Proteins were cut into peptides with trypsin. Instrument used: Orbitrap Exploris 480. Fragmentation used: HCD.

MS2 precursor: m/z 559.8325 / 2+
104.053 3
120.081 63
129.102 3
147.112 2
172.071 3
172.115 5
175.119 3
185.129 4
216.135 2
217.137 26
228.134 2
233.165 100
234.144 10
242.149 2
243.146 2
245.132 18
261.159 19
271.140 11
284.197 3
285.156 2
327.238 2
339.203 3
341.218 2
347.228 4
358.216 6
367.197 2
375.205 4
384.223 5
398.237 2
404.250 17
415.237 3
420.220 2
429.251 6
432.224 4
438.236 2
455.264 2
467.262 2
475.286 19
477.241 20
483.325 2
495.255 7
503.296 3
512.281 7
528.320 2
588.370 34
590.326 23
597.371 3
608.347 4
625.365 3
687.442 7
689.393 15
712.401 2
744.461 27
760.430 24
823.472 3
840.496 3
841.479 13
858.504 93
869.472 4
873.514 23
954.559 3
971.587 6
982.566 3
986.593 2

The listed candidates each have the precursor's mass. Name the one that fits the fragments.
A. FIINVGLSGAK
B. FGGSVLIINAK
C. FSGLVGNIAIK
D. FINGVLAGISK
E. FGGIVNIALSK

Option D: FINGVLAGISK. The b and y ion matches total 5 for A, 2 for B, 2 for C, 13 for D and 6 for E.

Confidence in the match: 99%
Peak labels: imm F = 120.081, y1-H2O = 129.102, y1 = 147.112, internal NG = 172.071, internal LA = 185.129, y2-H2O = 216.135, internal IN = 228.134, a2 = 233.165, y2 = 234.144, internal LAG = 242.149, b2-H2O = 243.146, b2 = 261.159, internal NGV = 271.140, internal VLA = 284.197, internal ING = 285.156, internal GVLA = 341.218, y3 = 347.228, b3 = 375.205, internal INGV = 384.223, y4 = 404.250, b4 = 432.224, y5 = 475.286, y6 = 588.370, y7 = 687.442, y8 = 744.461, y9-H2O = 840.496, y9-NH3 = 841.479, y9 = 858.504, y10 = 971.587